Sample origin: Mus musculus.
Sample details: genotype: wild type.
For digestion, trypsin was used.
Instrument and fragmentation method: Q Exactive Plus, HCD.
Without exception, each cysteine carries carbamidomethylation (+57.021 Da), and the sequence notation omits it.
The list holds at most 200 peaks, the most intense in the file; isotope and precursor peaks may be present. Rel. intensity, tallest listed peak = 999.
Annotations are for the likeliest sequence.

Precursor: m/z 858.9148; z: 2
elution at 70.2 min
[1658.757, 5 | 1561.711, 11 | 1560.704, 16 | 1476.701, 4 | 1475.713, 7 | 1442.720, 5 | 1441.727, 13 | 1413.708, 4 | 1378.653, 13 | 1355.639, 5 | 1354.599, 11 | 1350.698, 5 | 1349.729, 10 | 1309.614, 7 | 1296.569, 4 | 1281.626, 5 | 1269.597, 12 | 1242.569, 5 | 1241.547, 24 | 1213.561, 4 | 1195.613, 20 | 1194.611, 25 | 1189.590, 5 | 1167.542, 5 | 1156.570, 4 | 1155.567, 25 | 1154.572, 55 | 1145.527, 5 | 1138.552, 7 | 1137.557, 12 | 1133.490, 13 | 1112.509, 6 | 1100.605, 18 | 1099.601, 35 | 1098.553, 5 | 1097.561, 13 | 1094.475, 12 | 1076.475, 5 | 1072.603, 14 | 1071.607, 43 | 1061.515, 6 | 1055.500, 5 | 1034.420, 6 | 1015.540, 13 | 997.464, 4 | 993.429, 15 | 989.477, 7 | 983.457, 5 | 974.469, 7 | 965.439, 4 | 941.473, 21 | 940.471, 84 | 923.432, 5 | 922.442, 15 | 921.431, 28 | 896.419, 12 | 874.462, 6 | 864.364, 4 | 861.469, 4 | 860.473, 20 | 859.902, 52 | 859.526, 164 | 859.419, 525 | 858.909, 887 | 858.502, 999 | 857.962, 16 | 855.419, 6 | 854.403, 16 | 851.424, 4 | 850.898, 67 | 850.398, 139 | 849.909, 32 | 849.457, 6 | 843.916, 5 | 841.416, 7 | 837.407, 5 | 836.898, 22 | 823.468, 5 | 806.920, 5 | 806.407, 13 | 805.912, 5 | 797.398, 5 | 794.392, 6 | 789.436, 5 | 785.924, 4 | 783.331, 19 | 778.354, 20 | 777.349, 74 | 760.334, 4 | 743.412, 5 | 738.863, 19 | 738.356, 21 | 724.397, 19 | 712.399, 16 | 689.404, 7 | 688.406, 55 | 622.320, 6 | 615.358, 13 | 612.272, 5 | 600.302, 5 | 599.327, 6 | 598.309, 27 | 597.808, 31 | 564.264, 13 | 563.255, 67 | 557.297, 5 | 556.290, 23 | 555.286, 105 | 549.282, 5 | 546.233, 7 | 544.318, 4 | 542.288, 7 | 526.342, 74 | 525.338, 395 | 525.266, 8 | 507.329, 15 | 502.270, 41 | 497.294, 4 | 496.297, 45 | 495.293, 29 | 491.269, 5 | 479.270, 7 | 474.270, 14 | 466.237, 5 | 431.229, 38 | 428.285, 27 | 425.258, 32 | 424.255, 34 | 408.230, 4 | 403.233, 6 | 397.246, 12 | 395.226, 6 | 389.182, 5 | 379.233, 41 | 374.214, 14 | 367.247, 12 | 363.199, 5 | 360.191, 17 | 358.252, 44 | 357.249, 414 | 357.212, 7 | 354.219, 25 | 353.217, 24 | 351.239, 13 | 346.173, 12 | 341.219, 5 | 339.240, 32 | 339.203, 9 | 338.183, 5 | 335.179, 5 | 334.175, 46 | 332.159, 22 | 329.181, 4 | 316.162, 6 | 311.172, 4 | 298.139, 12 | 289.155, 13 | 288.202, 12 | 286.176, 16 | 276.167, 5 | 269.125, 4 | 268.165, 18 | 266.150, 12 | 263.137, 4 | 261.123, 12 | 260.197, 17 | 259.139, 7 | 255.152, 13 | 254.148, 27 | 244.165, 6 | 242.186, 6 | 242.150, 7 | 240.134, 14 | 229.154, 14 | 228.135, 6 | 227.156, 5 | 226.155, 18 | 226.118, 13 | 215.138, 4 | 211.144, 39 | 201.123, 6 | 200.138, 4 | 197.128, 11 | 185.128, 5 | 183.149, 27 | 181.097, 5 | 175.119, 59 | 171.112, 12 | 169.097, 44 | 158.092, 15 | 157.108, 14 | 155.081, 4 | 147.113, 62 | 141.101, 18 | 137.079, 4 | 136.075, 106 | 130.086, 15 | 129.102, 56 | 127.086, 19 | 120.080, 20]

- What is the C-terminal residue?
  Arginine, i.e. R.

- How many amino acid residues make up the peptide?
  14 amino acid residues.

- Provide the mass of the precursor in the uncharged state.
  1715.815 Da = 2 × (m/z − 1.00728).

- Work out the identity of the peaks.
  - 175.119: y1 +R
- 276.167: y2 +T
- 363.199: y3 +S
- 724.397: y6 +TFI
- 940.471: y8 +SE
- 1055.500: y9 +D
- 1154.572: y10 +V
- 1269.597: y11 +D
- 1560.704: y13 +YQ
- 563.255: b4
- 777.349: b6 +VD
- 993.429: b8 +SE
- 1094.475: b9 +T
- 1241.547: b10 +F
- 157.108: y1-H2O
- 158.092: y1-NH3
- 259.139: y2-NH3
- 346.173: y3-NH3
- 923.432: y8-NH3
- 1137.557: y10-NH3
- 546.233: b4-NH3
- 760.334: b6-NH3
- 1076.475: b9-H2O
- 612.272: b10-H2O^2
- 849.909: p-H2O^2
- 850.398: p-NH3^2
- 858.909: p^2
- 120.080: immonium F
- 136.075: immonium Y
- 137.079: immonium Y iso1
- 778.354: b6 iso1
- 850.898: p-NH3^2 iso1
- 941.473: y8 iso1
- 1138.552: y10-NH3 iso1
- 1155.567: y10 iso1
- 1156.570: y10 iso2
- 1561.711: y13 iso1

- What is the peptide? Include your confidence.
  {"RYQDVDSETFISTR": "99%"}

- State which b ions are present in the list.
  b4, b6, b8, b9 and b10.

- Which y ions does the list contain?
  y1, y2, y3, y6, y8, y9, y10, y11 and y13.

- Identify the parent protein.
  Threonine synthase-like 1 (Thnsl1, Q8BH55), residues 222 to 235.